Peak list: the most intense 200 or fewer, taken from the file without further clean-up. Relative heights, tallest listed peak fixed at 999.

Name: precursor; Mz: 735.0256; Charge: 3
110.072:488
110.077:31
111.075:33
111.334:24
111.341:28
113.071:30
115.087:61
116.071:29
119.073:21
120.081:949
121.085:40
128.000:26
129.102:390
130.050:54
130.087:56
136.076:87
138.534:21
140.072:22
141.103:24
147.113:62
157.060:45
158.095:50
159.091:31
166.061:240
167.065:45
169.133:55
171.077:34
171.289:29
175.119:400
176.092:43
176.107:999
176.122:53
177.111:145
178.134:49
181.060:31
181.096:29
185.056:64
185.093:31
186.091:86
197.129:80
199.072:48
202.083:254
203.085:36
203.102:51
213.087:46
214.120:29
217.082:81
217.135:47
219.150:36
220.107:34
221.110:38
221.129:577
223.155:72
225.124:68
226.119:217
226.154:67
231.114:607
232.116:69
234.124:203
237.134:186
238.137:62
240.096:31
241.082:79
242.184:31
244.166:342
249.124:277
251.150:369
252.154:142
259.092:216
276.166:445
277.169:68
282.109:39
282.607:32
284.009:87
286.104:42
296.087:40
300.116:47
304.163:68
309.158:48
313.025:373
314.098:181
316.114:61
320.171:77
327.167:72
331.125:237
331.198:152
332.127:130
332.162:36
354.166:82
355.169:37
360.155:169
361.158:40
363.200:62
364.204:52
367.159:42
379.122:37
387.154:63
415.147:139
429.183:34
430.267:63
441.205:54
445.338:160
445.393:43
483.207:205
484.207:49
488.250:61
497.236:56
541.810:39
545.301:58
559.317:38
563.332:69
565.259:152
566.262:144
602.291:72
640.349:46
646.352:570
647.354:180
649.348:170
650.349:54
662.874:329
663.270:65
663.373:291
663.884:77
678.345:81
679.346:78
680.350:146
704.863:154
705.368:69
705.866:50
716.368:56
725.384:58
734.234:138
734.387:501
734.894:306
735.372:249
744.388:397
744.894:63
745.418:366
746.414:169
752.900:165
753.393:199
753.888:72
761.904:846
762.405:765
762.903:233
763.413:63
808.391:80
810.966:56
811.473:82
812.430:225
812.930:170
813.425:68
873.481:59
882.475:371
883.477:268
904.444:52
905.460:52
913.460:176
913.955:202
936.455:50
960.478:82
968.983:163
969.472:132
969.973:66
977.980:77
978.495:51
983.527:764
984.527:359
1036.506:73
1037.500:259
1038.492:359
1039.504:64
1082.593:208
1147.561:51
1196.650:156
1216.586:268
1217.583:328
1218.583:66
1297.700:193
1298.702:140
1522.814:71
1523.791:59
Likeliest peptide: FTESDTPQTNVTHVTQLER
Est. probability: 0.99
Calculated mass: 2202.0553 Da; Precursor error: -0.1 ppm
Peak annotations:
| m/z | ion |
|---|---|
| 110.072 | immonium H |
| 111.075 | immonium H 13C |
| 120.081 | immonium F |
| 121.085 | immonium F 13C |
| 158.095 | y1-NH3 |
| 175.119 | y1 |
| 176.122 | y1 13C |
| 199.072 | internal-ES-H2O |
| 214.120 | internal-NV |
| 217.082 | internal-ES |
| 221.129 | a2 |
| 226.119 | internal-PQ |
| 231.114 | b2-H2O |
| 232.116 | b2-H2O 13C |
| 237.134 | internal-HV |
| 238.137 | internal-HV 13C |
| 249.124 | b2 |
| 304.163 | y2 |
| 309.158 | internal-TPQ-H2O |
| 327.167 | internal-TPQ |
| 360.155 | b3-H2O |
| 361.158 | b3-H2O 13C |
| 541.810 | y9²⁺ |
| 545.301 | y4 |
| 640.349 | y11-H2O²⁺ |
| 646.352 | y5 |
| 647.354 | y5 13C |
| 649.348 | y11²⁺ |
| 663.270 | b6-H2O |
| 704.863 | y12-NH3²⁺ |
| 705.368 | y12-NH3²⁺ 13C |
| 705.866 | y12-NH3²⁺ 13C2 |
| 745.418 | y6 |
| 746.414 | y6 13C |
| 752.900 | y13-H2O²⁺ |
| 753.393 | y13-NH3²⁺ |
| 761.904 | y13²⁺ |
| 762.405 | y13²⁺ 13C |
| 762.903 | y13²⁺ 13C2 |
| 812.430 | y14²⁺ |
| 812.930 | y14²⁺ 13C |
| 813.425 | y14²⁺ 13C2 |
| 882.475 | y7 |
| 883.477 | y7 13C |
| 904.444 | y16-H2O²⁺ |
| 913.460 | y16²⁺ |
| 913.955 | y16²⁺ 13C |
| 968.983 | y17-H2O²⁺ |
| 969.472 | y17-NH3²⁺ |
| 969.973 | y17-NH3²⁺ 13C |
| 977.980 | y17²⁺ |
| 983.527 | y8 |
| 984.527 | y8 13C |
| 1082.593 | y9 |
| 1196.650 | y10 |
| 1297.700 | y11 |
| 1298.702 | y11 13C |
| 1522.814 | y13 |

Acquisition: Sample from Homo sapiens. Precursors were fragmented using HCD.